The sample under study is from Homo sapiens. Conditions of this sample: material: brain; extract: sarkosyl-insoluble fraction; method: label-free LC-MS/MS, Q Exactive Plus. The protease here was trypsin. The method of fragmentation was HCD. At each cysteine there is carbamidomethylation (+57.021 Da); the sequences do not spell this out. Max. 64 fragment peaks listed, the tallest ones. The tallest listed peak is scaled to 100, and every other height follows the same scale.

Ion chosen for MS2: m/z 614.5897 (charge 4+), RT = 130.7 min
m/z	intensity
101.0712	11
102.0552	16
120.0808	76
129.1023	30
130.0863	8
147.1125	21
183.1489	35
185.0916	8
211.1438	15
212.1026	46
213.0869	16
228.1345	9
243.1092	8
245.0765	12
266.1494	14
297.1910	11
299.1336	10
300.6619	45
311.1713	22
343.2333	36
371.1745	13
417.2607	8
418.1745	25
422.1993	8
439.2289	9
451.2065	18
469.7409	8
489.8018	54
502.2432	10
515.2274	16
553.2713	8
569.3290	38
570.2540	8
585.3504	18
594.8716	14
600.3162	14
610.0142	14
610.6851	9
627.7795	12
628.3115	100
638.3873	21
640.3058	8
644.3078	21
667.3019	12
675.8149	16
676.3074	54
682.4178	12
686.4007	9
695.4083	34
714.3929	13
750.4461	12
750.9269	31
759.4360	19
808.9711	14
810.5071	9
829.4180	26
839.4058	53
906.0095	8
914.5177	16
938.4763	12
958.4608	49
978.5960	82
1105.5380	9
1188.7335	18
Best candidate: KECPIPNVQNSPIPAKLPEPVK 99%
Mods: only the fixed ones | Chemical formula: C110H183N29O32S | Monoisotopic mass: 2454.3305 Da | Precursor error: -0.3 ppm | Share of listed intensity explained: 67% | Cleavages seen: 14 of 21 | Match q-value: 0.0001 | Source protein: AP2-associated protein kinase 1 (AAK1, Q2M2I8) | Position in protein: 317-338 | Taxon: Homo sapiens | Measured neutral mass: 2454.330 Da
Explained peaks: 147.1125 = y1; 343.2333 = y3; 569.3290 = y5; 682.4178 = y6; 810.5071 = y7; 978.5960 = y9; 489.8018 = y9++; 1188.7335 = y11; 594.8716 = y11++; 638.3873 = y12++; 695.4083 = y13++; 759.4360 = y14++; 808.9711 = y15++; 914.5177 = y17++; 610.0142 = y17+++; 418.1745 = b3; 515.2274 = b4; 628.3115 = b5; 839.4058 = b7; 938.4763 = b8; 469.7409 = b8++; 129.1023 = y1-H2O; 130.0863 = y1-NH3; 686.4007 = y13-H2O++; 750.9269 = y14-NH3++; 906.0095 = y17-NH3++; 600.3162 = a5; 183.1489 = internal-PI-CO; 185.0916 = internal-SP; 211.1438 = internal-PI; 212.1026 = internal-PN; 228.1345 = internal-VQ; 243.1092 = internal-QN; 297.1910 = internal-PAK; 299.1336 = internal-NSP; 311.1713 = internal-PNV; 371.1745 = internal-CPI; 439.2289 = internal-PNVQ; 553.2713 = internal-PNVQN; 640.3058 = internal-PNVQNS; 101.0712 = imm Q; 102.0552 = imm E